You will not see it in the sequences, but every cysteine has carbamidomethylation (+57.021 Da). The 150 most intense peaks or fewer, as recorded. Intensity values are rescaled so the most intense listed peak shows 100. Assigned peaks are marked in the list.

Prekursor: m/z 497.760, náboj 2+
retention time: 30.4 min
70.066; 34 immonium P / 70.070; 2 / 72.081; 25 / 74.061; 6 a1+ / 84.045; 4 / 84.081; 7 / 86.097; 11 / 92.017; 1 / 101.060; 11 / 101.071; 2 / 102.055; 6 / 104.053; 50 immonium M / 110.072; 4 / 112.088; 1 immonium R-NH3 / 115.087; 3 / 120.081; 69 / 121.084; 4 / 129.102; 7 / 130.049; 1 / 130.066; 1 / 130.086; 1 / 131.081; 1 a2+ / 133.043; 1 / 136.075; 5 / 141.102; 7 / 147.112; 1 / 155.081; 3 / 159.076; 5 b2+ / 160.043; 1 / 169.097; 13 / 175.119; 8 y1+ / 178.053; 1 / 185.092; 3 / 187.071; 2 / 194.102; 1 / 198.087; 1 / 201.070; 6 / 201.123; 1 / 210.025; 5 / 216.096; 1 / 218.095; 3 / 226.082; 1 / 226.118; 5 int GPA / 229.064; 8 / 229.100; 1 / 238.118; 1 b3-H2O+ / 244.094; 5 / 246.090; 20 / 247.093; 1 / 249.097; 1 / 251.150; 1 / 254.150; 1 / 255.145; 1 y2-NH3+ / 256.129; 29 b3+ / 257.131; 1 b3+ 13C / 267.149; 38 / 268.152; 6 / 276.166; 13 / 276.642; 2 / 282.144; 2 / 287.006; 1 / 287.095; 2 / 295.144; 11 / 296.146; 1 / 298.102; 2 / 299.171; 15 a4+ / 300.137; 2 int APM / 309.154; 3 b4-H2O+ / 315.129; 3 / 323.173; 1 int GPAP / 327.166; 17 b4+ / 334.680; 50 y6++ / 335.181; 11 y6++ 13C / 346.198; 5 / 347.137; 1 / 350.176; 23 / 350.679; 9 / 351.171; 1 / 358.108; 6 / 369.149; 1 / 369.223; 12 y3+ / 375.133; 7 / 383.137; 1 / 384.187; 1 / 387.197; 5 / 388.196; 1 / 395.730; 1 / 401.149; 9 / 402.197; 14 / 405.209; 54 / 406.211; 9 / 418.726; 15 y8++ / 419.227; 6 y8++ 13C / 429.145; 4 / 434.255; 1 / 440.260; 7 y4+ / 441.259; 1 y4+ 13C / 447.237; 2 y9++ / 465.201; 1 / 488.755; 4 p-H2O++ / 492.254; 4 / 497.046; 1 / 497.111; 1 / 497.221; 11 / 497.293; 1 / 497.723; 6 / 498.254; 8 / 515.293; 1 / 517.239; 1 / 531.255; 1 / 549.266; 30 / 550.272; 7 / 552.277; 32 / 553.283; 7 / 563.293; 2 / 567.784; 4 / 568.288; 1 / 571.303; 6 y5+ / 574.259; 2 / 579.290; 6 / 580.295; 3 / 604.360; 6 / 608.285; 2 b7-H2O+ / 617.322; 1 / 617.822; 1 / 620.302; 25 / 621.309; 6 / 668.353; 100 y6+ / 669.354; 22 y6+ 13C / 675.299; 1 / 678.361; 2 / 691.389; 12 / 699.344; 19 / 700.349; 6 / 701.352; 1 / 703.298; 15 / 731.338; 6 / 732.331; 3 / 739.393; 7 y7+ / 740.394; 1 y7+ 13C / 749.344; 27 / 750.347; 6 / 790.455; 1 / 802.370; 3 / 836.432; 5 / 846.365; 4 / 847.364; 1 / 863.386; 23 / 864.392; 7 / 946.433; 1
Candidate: TGPAPMAPPR (99%)
Monoisotopic mass: 993.5066 Da | Backbone bonds with an ion: 8 of 9 | Neutral mass: 993.505 Da | Peptide ends: one end was not made by the enzyme | Residues the ladder does not order: none

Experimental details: In terms of species, the sample is from Homo sapiens. Digestion enzyme: trypsin. Precursors were fragmented using HCD; instrument: Q Exactive.